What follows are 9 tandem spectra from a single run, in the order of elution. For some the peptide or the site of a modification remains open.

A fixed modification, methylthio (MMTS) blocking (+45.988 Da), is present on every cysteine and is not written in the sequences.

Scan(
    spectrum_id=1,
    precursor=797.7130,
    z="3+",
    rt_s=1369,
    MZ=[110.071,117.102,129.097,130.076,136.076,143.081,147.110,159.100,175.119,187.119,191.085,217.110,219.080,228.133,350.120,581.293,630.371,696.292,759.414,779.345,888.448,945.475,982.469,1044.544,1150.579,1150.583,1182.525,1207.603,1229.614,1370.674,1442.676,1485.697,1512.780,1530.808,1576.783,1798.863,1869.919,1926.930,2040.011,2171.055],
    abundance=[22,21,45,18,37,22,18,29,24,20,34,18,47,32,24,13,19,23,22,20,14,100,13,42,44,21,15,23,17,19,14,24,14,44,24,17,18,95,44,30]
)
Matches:
1) SMMIGAGQKDYYVGEEAQQKR at M+2 0.99
Mods: none | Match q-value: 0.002 | Residues the ladder does not order: S1-M2, G7-K9, A17-K20
Matched peaks: imm Y (136.076); y(1) (175.119); a(2) (191.085); b(2) (219.080); b(3) (350.120); y(5) (630.371); y(6) (759.414); y(7) (888.448); y(8) (945.475); y(9) (1044.544); b(11) (1182.525); y(10) (1207.603); y(11) (1370.674); y(12) (1485.697); y(15) (1798.863); y(16) (1869.919); y(17) (1926.930); y(18) (2040.011); y(19) (2171.055)

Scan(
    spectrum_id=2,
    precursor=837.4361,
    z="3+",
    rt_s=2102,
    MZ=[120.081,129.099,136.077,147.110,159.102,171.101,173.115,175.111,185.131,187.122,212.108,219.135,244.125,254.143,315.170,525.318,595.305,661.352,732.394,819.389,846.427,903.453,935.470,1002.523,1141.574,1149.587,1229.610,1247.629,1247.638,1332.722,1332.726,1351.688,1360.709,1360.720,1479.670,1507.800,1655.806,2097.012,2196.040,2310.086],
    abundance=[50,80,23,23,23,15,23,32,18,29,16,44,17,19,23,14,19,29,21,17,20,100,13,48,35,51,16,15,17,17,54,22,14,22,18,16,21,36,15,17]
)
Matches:
1) ASRPLKFESSSGIFVGNAGGTGLEK at M+1 0.90
Mods: none | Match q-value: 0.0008 | Residues the ladder does not order: A1-L5, K6-G12, G19-K25
Matched peaks: imm F (120.081); b(5) (525.318); y(7) (661.352); y(8) (732.394); y(9) (846.427); y(10) (903.453); y(11) (1002.523); y(12) (1149.587); b(12)-H2O (1229.610); b(12) (1247.638); a(13) (1332.726); b(13) (1360.720); b(14) (1507.800)

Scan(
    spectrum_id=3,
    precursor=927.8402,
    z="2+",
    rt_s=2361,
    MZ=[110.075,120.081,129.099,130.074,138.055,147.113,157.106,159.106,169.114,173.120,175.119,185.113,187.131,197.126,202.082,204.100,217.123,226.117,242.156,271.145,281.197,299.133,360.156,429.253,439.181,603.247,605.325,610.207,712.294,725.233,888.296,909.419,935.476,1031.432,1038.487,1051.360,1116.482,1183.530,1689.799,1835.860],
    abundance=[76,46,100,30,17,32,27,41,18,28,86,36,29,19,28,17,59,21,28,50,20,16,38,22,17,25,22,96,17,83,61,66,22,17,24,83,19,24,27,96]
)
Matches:
1) SNPFDNEYYN(deam)GNCDR 0.99
Mods: deamidation on N10 | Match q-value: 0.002 | Residues the ladder does not order: S1-N2, F4-E7, G11-D14
Matched peaks: imm F (120.081); y(1) (175.119); b(2) (202.082); b(3) (299.133); internal PFD (360.156); y(5) (610.207); y(6) (725.233); y(7) (888.296); y(8) (1051.360)

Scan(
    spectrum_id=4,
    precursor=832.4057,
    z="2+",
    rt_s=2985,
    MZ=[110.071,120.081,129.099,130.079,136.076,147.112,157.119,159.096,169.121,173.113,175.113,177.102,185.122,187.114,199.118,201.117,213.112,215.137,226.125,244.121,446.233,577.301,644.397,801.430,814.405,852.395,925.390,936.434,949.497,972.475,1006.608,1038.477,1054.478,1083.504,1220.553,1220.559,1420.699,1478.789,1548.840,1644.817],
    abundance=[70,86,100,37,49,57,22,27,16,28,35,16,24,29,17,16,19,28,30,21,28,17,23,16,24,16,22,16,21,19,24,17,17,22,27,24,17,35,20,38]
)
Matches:
1) ETLVHFQQLCAAEK at M+1 0.60
2) another sequence or form 0.40
Matched peaks: imm H (110.071); imm F (120.081); y(1) (147.112); y(8) (936.434); y(9) (1083.504); y(10) (1220.553)

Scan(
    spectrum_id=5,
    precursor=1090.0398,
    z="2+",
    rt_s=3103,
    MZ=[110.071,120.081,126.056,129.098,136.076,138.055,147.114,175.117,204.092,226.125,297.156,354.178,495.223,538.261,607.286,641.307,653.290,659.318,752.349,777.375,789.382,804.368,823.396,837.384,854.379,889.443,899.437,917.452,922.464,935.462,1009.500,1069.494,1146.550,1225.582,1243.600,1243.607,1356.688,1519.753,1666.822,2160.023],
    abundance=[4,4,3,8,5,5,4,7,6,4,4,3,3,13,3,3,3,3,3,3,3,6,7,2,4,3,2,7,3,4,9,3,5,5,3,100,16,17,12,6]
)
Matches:
1) GTGPAQFYIPHSVAVDSFER at M+1 0.99
Mods: none | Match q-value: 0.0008 | Residues the ladder does not order: G1-Q6, S17-E19
Matched peaks: imm H (110.071); imm F (120.081); imm Y (136.076); y(1) (175.117); internal PAQ (297.156); internal GPAQ (354.178); b(6)-NH3 (495.223); y(4) (538.261); internal PAQFY (607.286); b(7)-H2O (641.307); y(5) (653.290); b(7) (659.318); y(6) (752.349); b(8)-H2O (804.368); y(7) (823.396); b(9)-H2O (917.452); y(8) (922.464); b(9) (935.462); y(9) (1009.500); y(10) (1146.550); y(11) (1243.607); y(12) (1356.688); y(13) (1519.753); y(14) (1666.822)

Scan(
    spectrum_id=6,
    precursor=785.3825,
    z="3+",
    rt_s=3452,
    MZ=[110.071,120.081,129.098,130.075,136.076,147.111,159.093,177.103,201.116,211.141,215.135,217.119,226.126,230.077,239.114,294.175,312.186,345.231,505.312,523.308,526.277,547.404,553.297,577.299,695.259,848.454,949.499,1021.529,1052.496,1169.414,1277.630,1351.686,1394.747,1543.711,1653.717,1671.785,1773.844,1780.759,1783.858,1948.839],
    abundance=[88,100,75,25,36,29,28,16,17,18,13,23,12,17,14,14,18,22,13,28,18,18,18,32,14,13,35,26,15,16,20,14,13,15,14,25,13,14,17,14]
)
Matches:
1) RDAVHNPICDHVTAVTPEGFK at M+2 0.60
2) another sequence or form 0.40
Matched peaks: imm H (110.071); imm F (120.081); y(1) (147.111); y(5) (577.299); y(8) (848.454); y(9) (949.499); b(9) (1052.496); y(16) (1773.844)

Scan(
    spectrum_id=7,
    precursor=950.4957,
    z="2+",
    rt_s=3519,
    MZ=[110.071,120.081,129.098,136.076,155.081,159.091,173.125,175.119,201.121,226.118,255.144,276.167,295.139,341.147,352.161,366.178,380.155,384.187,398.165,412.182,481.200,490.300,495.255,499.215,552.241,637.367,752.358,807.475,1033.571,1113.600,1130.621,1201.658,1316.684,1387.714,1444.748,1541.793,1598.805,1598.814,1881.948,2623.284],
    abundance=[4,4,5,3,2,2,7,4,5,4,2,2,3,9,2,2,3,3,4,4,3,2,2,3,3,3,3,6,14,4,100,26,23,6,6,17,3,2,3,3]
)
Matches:
1) SITGPGADAPPEGLFTITR 0.99
Mods: none | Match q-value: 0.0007 | Residues the ladder does not order: S1-I2, P11-E12, G13-L14, T16-I17
Matched peaks: imm F (120.081); internal GP (155.081); a(2) (173.125); y(1) (175.119); b(2) (201.121); internal PGA (226.118); y(2) (276.167); internal PGAD (341.147); internal PGADA (412.182); y(4) (490.300); b(6)-H2O (495.255); y(5) (637.367); b(9)-H2O (752.358); y(7) (807.475); y(9) (1033.571); y(10)-NH3 (1113.600); y(10) (1130.621); y(11) (1201.658); y(12) (1316.684); y(13) (1387.714); y(14) (1444.748); y(15) (1541.793); y(16) (1598.814)

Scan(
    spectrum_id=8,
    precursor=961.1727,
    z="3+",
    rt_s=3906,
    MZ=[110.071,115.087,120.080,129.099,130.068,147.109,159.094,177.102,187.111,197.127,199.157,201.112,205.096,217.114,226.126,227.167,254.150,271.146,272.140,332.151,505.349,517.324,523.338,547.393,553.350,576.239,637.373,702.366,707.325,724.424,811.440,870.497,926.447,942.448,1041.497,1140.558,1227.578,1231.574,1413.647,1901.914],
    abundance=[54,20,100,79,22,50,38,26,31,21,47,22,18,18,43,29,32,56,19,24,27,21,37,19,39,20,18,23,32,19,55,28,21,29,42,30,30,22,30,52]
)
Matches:
1) IIVETGKEILVGDVGESVDDPYASFVK at M+2 0.90
Mods: none | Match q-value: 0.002 | Residues the ladder does not order: I1-E8, I9-V14, G15-E16, P21-S24, F25-K27
Matched peaks: imm F (120.080); y(3)^2 (197.127); y(13)^2 (707.325); b(7)-NH3 (724.424); y(7) (811.440); b(8) (870.497); y(8) (926.447); y(9) (1041.497); y(10) (1140.558); y(11) (1227.578); y(13) (1413.647)

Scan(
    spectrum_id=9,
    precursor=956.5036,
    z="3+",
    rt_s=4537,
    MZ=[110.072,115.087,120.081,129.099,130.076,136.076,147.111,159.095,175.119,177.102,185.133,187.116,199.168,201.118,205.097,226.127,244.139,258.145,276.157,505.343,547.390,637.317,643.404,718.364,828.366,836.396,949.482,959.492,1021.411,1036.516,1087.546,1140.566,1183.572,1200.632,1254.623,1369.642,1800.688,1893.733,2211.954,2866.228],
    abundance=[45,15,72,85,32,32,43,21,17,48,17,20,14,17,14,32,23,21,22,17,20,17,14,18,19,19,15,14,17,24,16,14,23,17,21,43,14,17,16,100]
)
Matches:
1) AWHENKLTEVEVEVIQNTEALQGAR at M+3 0.55
2) another sequence or form 0.45
Matched peaks: imm H (110.072); y(1) (175.119); p-H2O^3 (949.482); y(9) (959.492); y(10) (1087.546); y(11) (1200.632)

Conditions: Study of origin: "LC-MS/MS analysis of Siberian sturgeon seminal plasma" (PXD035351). The material is from Acipenser baerii. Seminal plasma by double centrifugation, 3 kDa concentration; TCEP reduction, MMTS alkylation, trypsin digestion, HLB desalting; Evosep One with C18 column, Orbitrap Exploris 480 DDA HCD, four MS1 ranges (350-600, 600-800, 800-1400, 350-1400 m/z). The digest was prepared with trypsin. The peptides were measured on Orbitrap Exploris 480.